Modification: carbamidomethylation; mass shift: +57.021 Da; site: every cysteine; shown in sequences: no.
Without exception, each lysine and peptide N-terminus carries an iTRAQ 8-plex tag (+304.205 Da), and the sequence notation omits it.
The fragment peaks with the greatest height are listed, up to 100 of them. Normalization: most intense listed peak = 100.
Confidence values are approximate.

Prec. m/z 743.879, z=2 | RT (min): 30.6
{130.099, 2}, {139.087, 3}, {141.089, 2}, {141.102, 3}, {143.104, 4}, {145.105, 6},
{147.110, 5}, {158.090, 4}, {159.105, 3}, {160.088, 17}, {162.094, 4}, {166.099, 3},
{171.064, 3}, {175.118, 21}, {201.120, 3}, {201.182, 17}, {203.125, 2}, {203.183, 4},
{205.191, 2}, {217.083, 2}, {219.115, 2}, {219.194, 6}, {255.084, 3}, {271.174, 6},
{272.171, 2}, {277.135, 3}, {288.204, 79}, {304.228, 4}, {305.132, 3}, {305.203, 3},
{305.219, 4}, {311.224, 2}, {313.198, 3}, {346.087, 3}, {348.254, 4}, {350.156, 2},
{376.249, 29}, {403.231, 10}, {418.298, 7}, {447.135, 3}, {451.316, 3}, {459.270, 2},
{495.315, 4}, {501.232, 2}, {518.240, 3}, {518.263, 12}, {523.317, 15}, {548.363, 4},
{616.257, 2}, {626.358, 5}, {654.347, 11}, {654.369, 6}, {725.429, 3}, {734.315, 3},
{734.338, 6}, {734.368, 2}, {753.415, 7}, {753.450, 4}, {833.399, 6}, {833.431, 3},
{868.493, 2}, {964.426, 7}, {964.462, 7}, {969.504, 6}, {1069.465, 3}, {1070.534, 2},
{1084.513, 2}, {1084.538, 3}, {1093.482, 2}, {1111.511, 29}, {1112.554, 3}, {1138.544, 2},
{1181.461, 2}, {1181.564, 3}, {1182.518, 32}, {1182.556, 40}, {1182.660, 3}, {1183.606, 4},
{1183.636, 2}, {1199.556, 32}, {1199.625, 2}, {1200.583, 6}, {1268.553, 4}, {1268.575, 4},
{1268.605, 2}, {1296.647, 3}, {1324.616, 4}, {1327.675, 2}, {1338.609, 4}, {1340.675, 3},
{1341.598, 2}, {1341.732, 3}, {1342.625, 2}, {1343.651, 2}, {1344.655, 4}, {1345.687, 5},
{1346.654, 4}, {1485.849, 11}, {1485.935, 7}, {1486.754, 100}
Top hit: AFMVTDDDIR
Probability correct: 0.99
Other candidates: none in contention
PTMs: only the fixed ones; Elemental formula: C57[13C]7H103N16[15N]O21S; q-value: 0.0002; From protein: Methyl-CpG-binding domain protein 3 (Mbd3, Q9Z2D8); Measured neutral mass: 1485.743 Da
Fragment ions: prec 1486.754; y2 288.204; b8 1199.556; y9 1111.511; b1 376.249; y1 175.118; b2 523.317; y4 518.263; y3 403.231; b4 753.415; y8 964.426; y6 734.338; b6 969.504; b3 654.369; y2-NH3 271.174; y7 833.399; a3 626.358; y1-NH3 158.090; a2 495.315; a1 348.254; b8-H2O 1181.564; int(TDDD) 447.135; a4 725.429; b7 1084.538; int(DDD) 346.087; y4-NH3 501.232; y9-H2O 1093.482; y5-NH3 616.257

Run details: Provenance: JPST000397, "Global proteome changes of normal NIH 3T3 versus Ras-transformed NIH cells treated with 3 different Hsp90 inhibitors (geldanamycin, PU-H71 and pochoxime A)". The sample is from Mus musculus. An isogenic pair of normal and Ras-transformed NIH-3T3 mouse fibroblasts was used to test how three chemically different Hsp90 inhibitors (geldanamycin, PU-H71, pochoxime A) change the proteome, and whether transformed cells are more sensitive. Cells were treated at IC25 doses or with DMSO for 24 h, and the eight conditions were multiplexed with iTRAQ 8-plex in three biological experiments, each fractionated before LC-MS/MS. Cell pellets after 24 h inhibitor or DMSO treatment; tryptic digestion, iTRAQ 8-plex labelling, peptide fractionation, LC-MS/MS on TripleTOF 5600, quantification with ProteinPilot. Sample details: material: cultured fibroblast cells; time: 24 h treatment; medium: DMEM with 10% fetal bovine serum; mixed in run: normal NIH-3T3 and Ras-transformed NIH-3T3 cells treated with vehicle (DMSO), geldanamycin, PU-H71 or pochoxime A. Protease: trypsin. Mass spectrometer: TripleTOF 5600.